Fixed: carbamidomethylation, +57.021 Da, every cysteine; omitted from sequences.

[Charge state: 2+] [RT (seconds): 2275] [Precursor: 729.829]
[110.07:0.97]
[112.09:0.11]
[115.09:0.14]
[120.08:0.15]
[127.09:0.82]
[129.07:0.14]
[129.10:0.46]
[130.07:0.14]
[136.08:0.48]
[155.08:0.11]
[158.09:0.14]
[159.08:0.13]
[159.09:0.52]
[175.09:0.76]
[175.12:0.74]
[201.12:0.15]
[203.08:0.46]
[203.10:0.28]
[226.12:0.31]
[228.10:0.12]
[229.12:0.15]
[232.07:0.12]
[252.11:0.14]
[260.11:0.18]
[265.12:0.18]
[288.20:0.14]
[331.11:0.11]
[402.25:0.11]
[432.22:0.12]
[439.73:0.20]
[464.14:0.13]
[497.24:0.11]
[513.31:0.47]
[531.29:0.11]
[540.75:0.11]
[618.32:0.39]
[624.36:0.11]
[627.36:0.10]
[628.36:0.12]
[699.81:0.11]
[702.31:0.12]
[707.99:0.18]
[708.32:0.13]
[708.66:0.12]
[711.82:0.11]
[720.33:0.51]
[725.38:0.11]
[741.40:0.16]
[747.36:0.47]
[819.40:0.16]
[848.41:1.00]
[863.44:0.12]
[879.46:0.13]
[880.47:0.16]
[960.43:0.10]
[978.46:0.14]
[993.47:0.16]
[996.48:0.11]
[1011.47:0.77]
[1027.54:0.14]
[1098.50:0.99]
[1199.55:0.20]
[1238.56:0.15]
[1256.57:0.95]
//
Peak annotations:
| m/z | ion |
|---|---|
| 112.09 | Imm-R-17 |
| 136.08 | Imm-Y |
| 158.09 | y1-17 |
| 159.08 | int. GT |
| 175.09 | a2 |
| 175.12 | y1 |
| 203.08 | b2 |
| 260.11 | b3 |
| 265.12 | int. YT |
| 402.25 | y3 |
| 531.29 | y4 |
| 540.75 | y9-18^2+ |
| 618.32 | y5 |
| 747.36 | y6 |
| 848.41 | y7 |
| 1011.47 | y8 |
| 1098.50 | y9 |
| 1199.55 | y10 |
| 1238.56 | y11-18 |
| 1256.57 | y11 |
Peptide: AMGTSYTESELNR (confidence 99%)
Modified residues: none | Elemental formula: C59H95N17O24S | Calculated mass: 1457.6457 Da | Backbone bonds with an ion: 10 of 12 | Protein: (rape) hypothetical protein (DARMORV10_C08P18480.1, A0A816U473) | Taxon: Brassica napus | Precursor neutral mass: 1457.643 Da | Residues the ladder does not order: A1-M2, L11-N12

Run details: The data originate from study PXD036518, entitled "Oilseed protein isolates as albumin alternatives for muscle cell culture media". Recorded for this sample: organism: Brassica napus; material: rapeseed protein isolate; extract: alkaline extraction, acid precipitation, soluble at pH 7.2, ultrafiltration 3 kDa. The digestion used trypsin. Data were collected with HCD fragmentation on Orbitrap Exploris 480.